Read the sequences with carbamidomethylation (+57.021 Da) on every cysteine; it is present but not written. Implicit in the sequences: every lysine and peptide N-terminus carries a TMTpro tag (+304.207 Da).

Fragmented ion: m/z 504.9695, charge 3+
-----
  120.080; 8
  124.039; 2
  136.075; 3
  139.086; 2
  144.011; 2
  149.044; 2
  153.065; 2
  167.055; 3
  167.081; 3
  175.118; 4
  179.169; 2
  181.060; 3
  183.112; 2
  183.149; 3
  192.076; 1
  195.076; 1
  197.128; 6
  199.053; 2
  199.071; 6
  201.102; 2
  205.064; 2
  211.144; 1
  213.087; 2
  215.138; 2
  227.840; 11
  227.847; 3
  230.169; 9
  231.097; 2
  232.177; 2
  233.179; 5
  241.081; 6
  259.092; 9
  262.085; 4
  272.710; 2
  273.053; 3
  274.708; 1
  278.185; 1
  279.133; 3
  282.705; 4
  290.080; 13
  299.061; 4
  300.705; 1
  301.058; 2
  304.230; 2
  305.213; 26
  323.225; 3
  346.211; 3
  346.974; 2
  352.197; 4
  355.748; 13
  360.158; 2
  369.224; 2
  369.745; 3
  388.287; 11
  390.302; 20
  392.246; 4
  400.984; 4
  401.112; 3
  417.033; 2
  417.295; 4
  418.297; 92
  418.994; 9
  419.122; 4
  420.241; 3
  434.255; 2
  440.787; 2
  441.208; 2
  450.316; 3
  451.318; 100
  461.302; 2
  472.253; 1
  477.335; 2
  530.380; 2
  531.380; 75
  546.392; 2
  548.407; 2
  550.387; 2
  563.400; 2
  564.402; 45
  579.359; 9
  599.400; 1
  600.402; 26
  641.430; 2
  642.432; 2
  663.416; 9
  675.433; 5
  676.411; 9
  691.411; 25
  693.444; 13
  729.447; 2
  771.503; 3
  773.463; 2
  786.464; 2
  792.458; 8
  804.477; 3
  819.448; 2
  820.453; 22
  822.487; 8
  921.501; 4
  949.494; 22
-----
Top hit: LLCEELK [50%]; alternatively LICEELK [50%]
I/L variants: identical fragment masses.
Measured neutral mass: 1511.887 Da
Peak labels, assuming the first: 231.097 int(EE-CO) | 241.081 int(EE-H2O) | 259.092 int(EE) | 262.085 int(CE-CO) | 282.705 y2++ | 290.080 int(CE) | 305.213 whole tag | 390.302 a1+ | 401.112 int(CEE-H2O) | 418.297 b1+ | 419.122 int(CEE) | 451.318 y1+ | 531.380 b2+ | 546.392 y2-H2O+ | 564.402 y2+ | 663.416 a3+ | 675.433 y3-H2O+ | 691.411 b3+ | 693.444 y3+ | 792.458 a4+ | 804.477 y4-H2O+ | 820.453 b4+ | 822.487 y4+ | 921.501 a5+ | 949.494 b5+

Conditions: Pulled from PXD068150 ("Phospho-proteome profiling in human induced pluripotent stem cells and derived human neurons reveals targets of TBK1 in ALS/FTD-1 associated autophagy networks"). The sample derives from Homo sapiens. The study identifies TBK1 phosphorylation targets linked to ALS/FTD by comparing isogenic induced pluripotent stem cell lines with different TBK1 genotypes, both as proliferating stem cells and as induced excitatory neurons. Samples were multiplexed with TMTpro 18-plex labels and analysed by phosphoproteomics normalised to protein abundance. Proteolysis: trypsin. Dissociation method: HCD.